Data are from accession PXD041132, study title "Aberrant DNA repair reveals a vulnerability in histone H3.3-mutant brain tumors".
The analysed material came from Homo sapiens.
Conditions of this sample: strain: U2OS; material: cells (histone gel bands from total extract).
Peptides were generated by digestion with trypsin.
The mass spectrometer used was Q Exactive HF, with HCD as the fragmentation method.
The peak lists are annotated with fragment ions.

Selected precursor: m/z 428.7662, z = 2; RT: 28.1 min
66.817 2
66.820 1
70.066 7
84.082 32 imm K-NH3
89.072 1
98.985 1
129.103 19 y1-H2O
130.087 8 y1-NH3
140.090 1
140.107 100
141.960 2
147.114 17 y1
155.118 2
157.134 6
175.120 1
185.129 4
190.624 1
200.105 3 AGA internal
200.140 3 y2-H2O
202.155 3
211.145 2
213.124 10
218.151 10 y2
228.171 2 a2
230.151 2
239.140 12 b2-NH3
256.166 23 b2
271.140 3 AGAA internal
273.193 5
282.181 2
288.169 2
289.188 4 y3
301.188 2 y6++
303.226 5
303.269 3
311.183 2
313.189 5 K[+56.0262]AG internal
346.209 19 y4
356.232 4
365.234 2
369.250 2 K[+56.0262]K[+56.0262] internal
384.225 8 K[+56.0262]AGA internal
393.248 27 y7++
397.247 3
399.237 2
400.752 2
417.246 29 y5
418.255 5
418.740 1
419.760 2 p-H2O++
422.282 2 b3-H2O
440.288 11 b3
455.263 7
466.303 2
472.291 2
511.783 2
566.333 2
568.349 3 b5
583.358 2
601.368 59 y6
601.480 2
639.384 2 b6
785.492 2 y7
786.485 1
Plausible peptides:
#1 AK[+56.0262]K[+56.0262]AGAAK	90%
Modified residues: propionylation on K2 and propionylation on K3 | Chemical formula: C38H69N11O11 | Share of listed intensity explained: 60% | Bonds covered: 7 of 7 | Precursor neutral mass: 855.518 Da | Residues whose order the peaks leave open: none